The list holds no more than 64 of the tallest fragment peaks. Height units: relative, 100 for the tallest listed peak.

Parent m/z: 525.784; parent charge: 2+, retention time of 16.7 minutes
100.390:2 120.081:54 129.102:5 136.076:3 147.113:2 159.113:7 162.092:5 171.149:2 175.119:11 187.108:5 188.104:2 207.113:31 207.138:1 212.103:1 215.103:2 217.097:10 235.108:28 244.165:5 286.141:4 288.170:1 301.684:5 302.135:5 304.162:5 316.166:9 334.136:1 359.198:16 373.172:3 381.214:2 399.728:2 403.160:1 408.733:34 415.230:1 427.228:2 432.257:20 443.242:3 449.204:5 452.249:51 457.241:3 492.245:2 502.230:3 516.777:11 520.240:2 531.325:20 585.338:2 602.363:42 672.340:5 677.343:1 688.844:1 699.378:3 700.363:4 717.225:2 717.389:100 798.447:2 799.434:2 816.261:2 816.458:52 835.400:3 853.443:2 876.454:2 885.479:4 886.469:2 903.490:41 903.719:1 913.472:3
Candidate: FSVDAVKER
Certainty: very strong
Modified residues: none
Elemental formula: C46H75N13O15
Calculated mass: 1049.5506 Da
Backbone bonds with an ion: 8 of 8
Organism: Cellulophaga lytica
Residues the ladder does not order: none
Assigned peaks:
717.39: y6
120.08: imm(F)
816.46: y7
452.25: y8 2+
602.36: y5
903.49: y8
408.73: y7 2+
207.11: a2
235.11: b2
432.26: y3
531.33: y4
359.20: y6 2+
516.78: p-H2O 2+
175.12: y1
217.10: b2-H2O
316.17: b3-H2O
159.11: int(SV-CO)
302.14: int(SVD)
301.68: y5 2+
449.20: b4
304.16: y2
187.11: int(SV)
700.36: y6-NH3
885.48: y8-H2O
286.14: int(VDA)
699.38: y6-H2O
373.17: int(SVDA)
443.24: y8-H2O 2+
502.23: b5-H2O
215.10: int(VD)
798.45: y7-H2O
492.25: a5
799.43: y7-NH3
886.47: y8-NH3
876.45: b8
399.73: y7-H2O 2+
585.34: y5-NH3
520.24: b5
415.23: y3-NH3

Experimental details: Species in the dataset: Cellulophaga lytica and Pseudosulfitobacter pseudonitzschiae. Recorded for this sample: material: cells from agar colonies; medium: RMAR agar (1.2% agar). Proteolysis: trypsin. Instrument: Orbitrap Exploris 480, HCD.